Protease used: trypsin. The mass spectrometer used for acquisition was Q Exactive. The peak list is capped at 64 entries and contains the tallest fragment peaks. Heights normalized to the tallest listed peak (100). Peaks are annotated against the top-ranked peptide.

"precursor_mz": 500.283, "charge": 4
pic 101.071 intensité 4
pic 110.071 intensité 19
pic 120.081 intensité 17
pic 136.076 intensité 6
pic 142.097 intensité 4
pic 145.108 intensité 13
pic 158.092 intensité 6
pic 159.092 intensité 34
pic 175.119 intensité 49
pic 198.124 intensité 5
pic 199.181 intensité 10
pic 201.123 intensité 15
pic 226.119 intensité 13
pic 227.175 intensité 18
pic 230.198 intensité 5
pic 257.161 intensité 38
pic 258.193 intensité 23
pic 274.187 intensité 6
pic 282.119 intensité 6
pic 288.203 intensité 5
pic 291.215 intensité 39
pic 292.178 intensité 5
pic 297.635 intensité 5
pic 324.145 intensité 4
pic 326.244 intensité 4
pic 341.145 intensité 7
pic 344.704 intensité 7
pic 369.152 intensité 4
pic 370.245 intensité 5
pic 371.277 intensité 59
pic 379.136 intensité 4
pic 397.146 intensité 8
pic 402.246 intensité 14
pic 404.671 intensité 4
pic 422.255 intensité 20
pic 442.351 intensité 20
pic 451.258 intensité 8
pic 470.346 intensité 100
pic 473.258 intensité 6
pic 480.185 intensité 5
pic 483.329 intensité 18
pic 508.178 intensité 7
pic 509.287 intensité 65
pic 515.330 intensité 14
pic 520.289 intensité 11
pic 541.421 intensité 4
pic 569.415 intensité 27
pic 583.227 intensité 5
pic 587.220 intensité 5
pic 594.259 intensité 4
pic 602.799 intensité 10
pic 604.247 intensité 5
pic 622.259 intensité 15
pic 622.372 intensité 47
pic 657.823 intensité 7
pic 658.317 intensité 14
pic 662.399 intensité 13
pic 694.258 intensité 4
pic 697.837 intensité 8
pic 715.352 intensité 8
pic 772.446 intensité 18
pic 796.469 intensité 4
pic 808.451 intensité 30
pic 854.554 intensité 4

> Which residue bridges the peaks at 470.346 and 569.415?
The distance between the peaks is 99.069, which fits the residue mass of valine (V), 99.068.

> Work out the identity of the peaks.
ion	m/z
y1 +K[iTRAQ4plex]	291.215
y2 +M	422.255
y3 +S	509.287
y4 +L	622.372
y5 +W	808.451
y6^2+ +H	473.258
y9^2+ +DGS	602.799
y11^2+ +PQ	715.352
b1 +[iTRAQ4plex]-L	258.193
b2 +L	371.277
b3 +V	470.346
b4 +V	569.415
y1-NH3	274.187
y10-H2O^2+	657.823
y10-NH3^2+	658.317
a1	230.198
a3	442.351
a4	541.421
internal PQ-CO	198.124
internal LS	201.123
internal PQ	226.119
internal GSH	282.119
internal HW	324.145
internal PQD	341.145
internal DGSH	397.146
internal PQDGSH	622.259
imm. Q	101.071
imm. H	110.071
imm. W	159.092
cleaved tag	145.108

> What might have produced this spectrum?
[iTRAQ4plex]-LLVVPQDGSHWLSMK[iTRAQ4plex]
Assignment confidence: almost certain

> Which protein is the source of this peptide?
UDP-glucuronosyltransferase 1A6 (Ugt1a6, Q64435), residues 29 to 43 (not unique: other genes encoding it, 2).

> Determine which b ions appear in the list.
b1, b2, b3 and b4.